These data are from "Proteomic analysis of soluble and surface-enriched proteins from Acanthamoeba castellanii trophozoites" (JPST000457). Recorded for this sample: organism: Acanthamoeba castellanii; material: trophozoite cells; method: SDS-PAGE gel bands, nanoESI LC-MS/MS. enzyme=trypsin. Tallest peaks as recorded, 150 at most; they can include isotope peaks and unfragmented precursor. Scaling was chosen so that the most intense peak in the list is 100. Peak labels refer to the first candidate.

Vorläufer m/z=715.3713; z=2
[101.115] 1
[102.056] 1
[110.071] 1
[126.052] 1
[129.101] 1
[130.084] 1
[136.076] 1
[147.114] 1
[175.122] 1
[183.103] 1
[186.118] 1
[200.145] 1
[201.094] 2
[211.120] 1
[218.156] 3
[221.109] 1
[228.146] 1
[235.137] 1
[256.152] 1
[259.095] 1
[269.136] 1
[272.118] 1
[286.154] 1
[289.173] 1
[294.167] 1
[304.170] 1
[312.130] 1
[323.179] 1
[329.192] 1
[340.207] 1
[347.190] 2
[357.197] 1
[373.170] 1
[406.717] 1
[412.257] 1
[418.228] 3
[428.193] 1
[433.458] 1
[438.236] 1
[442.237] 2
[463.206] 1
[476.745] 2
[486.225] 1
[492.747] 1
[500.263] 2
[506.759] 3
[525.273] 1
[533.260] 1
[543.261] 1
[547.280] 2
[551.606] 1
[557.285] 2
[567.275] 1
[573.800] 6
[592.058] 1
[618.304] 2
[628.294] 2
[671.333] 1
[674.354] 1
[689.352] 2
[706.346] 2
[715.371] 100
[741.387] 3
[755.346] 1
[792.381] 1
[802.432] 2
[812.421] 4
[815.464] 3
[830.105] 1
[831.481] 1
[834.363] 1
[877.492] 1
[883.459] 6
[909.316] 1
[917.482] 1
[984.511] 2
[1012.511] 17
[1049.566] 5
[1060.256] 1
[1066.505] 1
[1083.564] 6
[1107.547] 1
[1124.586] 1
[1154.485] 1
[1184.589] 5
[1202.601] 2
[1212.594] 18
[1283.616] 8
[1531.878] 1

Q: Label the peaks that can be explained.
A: E immonium (102.056), y(1)-H2O+ (129.101), y(1)-NH3+ (130.084), y(1)+ (147.114), a(2)+ (200.145), b(2)-NH3+ (211.120), y(2)+ (218.156), b(2)+ (228.146), int(EE) (259.095), int(RE) (286.154), a(3)+ (329.192), y(3)+ (347.190), b(3)+ (357.197), b(8)++ (406.717), y(4)+ (418.228), b(9)++ (442.237), b(4)+ (486.225), b(10)++ (506.759), b(11)-H2O++ (533.260), y(5)+ (547.280), b(5)+ (557.285), y(6)+ (618.304), b(6)+ (628.294), y(7)-H2O+ (671.333), y(7)+ (689.352), parent-H2O++ (706.346), parent++ (715.371), b(7)+ (741.387), y(8)+ (802.432), b(8)+ (812.421), b(9)+ (883.459), a(10)+ (984.511), b(10)+ (1012.511), b(11)-NH3+ (1066.505), b(11)+ (1083.564), y(12)-H2O+ (1184.589), y(12)+ (1202.601), b(12)+ (1212.594), b(13)+ (1283.616)

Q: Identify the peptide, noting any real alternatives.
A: AREEAALAAEAEAK (prob. 90%)